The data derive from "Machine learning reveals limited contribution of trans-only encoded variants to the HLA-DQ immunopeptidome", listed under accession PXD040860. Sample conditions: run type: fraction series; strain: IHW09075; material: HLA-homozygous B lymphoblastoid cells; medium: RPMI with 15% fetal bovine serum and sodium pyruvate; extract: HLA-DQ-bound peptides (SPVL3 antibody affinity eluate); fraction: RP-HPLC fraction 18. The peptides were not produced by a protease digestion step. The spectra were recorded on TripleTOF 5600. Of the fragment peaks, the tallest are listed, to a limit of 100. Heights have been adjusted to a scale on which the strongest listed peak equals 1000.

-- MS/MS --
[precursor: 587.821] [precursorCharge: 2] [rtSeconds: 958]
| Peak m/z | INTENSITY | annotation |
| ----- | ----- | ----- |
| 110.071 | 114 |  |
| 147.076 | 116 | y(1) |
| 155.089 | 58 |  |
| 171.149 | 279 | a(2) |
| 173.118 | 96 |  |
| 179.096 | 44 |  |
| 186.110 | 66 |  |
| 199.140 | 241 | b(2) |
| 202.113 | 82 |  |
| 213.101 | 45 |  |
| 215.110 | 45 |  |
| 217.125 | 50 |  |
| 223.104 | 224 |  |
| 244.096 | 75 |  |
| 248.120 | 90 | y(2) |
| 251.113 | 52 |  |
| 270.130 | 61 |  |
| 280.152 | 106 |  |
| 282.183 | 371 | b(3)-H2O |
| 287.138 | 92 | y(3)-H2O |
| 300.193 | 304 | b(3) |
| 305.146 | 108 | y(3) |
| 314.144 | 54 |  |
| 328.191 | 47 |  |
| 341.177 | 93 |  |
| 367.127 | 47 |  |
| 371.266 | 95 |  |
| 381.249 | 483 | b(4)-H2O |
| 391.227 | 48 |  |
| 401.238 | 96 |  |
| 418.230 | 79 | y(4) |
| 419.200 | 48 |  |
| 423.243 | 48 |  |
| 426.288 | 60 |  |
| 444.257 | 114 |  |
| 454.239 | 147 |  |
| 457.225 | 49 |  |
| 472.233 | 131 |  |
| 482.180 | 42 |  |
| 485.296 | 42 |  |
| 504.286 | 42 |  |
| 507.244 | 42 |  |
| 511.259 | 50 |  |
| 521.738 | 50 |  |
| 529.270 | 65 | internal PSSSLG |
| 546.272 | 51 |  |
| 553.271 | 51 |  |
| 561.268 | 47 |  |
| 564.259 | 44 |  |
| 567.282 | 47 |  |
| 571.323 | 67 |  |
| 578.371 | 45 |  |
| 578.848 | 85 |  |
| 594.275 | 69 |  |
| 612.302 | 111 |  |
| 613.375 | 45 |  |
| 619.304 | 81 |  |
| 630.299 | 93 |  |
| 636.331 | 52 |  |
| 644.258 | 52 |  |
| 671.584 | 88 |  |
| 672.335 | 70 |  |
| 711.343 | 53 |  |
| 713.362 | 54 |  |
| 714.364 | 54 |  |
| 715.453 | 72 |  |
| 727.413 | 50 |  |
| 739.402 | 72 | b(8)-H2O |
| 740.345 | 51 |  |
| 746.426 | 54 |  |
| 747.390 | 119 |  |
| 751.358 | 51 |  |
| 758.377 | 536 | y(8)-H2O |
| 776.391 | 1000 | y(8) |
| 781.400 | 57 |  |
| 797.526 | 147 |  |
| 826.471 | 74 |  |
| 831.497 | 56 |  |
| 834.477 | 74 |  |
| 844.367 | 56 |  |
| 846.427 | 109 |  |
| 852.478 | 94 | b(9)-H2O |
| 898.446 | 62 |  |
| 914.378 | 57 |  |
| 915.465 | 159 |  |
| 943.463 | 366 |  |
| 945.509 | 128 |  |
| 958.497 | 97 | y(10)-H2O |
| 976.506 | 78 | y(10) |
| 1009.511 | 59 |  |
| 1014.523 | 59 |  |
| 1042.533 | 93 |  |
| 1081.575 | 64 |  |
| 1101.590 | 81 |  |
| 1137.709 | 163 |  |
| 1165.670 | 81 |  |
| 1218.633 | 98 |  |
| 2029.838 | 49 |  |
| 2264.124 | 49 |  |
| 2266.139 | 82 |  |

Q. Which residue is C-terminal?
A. Glutamine (Q)

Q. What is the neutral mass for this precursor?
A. 1173.627 Da, i.e. (m/z − 1.00728) × 2.

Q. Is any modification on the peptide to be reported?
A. No modifications to list.

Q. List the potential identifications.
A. VVTVPSSSLGTQ
Estimated confidence: 99%
Could also be: none close

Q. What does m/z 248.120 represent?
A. Ion: y(2). m/z: 248.120. Corresponds to the last 2 residues (TQ), charge 1+.